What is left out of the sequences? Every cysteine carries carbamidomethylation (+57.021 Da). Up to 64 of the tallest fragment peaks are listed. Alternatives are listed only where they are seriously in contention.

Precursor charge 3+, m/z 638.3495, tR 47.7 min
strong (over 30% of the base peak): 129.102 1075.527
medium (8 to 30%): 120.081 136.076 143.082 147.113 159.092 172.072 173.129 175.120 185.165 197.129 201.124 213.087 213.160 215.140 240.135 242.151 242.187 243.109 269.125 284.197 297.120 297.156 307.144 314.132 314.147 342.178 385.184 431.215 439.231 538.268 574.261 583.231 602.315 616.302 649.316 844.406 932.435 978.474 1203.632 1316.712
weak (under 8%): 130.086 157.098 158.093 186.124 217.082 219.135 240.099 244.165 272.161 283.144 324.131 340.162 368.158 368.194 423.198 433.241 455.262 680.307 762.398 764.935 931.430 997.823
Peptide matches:
#1 AAGNAVIIKPSELSENTAK 0.99
Elemental formula: C82H141N23O29; Calculated mass: 1912.0266 Da; Explained intensity: 46%; Bond coverage: 11 of 18
Explained peaks: 129.102 (y1-18) | 1075.527 (y10) | 243.109 (int(AGN)) | 143.082 (b2) | 147.113 (y1) | 201.124 (y2-17) | 342.178 (int(GNAV)) | 649.316 (y6) | 602.315 (y11(2+)) | 1316.712 (y12) | 284.197 (int(AVI)) | 297.120 (b4-17) | 385.184 (b5) | 1203.632 (y11) | 538.268 (y10(2+)) | 978.474 (y9) | 314.147 (b4) | 368.158 (b5-17) | 762.398 (y7) | 764.935 (y14(2+)) | 130.086 (y1-17) | 433.241 (y4)

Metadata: Material from Homo sapiens was analysed. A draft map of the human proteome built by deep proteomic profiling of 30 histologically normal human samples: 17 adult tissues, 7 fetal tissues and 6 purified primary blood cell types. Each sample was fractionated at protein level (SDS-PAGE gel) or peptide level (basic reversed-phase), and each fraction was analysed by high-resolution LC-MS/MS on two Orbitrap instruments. The sample: clinical group: histologically normal; time: fetal; material: liver; extract: basic reversed-phase peptide fractionation; method: basic reversed-phase fractionation, LTQ Orbitrap Elite; fraction: 01. Acquired with HCD fragmentation.